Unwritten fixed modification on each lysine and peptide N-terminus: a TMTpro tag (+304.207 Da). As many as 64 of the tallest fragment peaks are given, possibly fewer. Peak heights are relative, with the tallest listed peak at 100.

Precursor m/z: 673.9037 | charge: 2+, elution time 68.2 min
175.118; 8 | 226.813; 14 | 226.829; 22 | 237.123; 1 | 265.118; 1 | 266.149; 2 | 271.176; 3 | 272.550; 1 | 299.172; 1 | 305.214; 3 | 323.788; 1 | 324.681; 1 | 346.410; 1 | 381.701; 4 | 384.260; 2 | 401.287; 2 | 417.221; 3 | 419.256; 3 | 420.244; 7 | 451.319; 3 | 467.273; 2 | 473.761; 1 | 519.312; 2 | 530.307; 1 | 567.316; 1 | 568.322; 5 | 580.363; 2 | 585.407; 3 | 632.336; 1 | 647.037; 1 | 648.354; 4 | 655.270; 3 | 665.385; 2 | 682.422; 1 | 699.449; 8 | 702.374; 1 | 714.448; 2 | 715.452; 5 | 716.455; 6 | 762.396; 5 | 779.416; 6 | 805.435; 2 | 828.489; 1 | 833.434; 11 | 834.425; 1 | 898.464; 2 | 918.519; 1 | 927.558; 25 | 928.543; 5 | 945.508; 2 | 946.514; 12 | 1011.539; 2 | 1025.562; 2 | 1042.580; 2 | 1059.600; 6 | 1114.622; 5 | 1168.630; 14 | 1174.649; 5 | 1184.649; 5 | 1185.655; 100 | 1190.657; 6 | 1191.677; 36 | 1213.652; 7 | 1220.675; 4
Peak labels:
175.118  y1 +R
401.287  y3 +LI
585.407  y5 +AL
699.449  y6 +N
828.489  y7 +E
927.558  y8 +V
420.244  b1 +D
519.312  b2 +V
648.354  b3 +E
762.396  b4 +N
833.434  b5 +A
946.514  b6 +L
1059.600  b7 +L
271.176  y2-NH3
384.260  y3-NH3
682.422  y6-NH3
1042.580  b7-NH3
805.435  a5
918.519  a6
665.385  p-NH3²⁺
299.172  internal-NAL
305.214  intact tag
Best hit: DVENALLIR
Estimated confidence: 99%
Elemental formula: C53[13C]7H104N14[15N]2O18
Calculated monoisotopic mass: 1345.7890 Da
Precursor error: +2.9 ppm
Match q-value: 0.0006
From protein: Transcriptional regulator (Bd1640, Q6MMI9)
Protein positions: 106-114
Order not shown by the fragments: none

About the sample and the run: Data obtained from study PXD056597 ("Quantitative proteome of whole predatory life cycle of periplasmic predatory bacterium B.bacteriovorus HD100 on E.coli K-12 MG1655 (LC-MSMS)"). The origin of the sample is Bdellovibrio bacteriovorus HD100. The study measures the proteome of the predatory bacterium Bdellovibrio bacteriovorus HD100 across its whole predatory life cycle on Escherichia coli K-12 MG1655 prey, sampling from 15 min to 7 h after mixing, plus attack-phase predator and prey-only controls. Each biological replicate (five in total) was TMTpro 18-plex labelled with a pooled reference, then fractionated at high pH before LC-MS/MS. Sample conditions: strain: HD100 and K-12 MG1655; material: cell pellet; genotype: wild type; medium: Ca/HEPES buffer. The protein sample was treated with trypsin for digestion. MS used: Orbitrap Fusion Lumos.